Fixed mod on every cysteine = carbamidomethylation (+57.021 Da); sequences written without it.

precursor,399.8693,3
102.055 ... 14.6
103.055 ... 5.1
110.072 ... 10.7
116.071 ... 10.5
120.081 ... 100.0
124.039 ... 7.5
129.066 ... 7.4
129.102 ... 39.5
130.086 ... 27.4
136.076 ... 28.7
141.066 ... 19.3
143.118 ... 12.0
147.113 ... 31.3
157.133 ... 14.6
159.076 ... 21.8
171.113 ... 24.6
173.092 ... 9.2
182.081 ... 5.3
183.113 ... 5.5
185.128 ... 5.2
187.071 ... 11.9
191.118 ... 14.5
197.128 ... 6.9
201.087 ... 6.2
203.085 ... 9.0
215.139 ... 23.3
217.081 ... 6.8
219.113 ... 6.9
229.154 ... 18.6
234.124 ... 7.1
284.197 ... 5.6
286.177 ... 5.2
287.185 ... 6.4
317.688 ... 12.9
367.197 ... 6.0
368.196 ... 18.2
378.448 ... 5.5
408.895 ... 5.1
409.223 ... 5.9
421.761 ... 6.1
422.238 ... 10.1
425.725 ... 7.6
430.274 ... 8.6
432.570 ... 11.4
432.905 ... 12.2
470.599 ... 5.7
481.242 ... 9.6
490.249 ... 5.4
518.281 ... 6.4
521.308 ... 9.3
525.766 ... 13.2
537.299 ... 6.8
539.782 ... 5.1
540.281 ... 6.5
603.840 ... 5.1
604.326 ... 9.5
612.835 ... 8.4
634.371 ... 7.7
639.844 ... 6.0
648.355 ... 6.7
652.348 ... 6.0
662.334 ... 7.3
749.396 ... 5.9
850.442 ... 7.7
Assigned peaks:
y1 +K: 147.113
y5: 634.371
y5²⁺: 317.688
y6 +D: 749.396
y7 +T: 850.442
y7²⁺: 425.725
y8²⁺ +E: 490.249
y9²⁺ +A: 525.766
b2 +FA: 219.113
y1-H2O: 129.102
y1-NH3: 130.086
y8-H2O²⁺: 481.242
a2: 191.118
immonium E: 102.055
immonium F: 120.081
Leading candidate: FAETDMRSIK
Conf.: almost certain, 99%
PTMs: none; Elemental formula: C51H84N14O17S; Theoretical neutral mass: 1196.5860 Da; Share of listed intensity explained: 39%; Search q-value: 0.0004; Protein match: SLIT and NTRK-like protein 5 (SLITRK5, O94991); Stretches of unproven order: M6-I9

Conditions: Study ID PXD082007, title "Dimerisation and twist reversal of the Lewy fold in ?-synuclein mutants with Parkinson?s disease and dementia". Sample origin: Homo sapiens. Sample details: material: brain; extract: sarkosyl-insoluble fraction; method: label-free LC-MS/MS, Q Exactive Plus. Protein cleavage by trypsin. The method of fragmentation was HCD.